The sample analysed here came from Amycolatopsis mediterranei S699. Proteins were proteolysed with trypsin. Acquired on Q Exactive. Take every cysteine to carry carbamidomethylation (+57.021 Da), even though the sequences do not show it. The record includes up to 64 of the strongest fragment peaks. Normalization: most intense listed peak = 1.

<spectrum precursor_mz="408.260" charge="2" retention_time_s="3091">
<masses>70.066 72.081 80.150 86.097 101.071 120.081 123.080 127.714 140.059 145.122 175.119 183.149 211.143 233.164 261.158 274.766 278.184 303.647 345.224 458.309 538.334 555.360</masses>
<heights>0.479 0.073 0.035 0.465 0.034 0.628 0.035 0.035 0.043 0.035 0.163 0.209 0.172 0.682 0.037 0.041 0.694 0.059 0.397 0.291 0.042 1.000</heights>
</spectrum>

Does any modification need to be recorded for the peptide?
Modifications to report: none.

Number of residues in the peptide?
The peptide has 7 residues.

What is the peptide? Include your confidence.
FLPLVAR (secure)

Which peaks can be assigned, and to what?
imm(P) 70.066
imm(V) 72.081
imm(L/I) 86.097
imm(F) 120.081
y(1) 175.119
int(LP-CO) 183.149
int(LP) 211.143
a(2) 233.164
b(2) 261.158
y(5)++ 278.184
y(3) 345.224
y(4) 458.309
y(5)-NH3 538.334
y(5) 555.360

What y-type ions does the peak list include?
y1, y3, y4 and y5.

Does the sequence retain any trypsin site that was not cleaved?
Zero.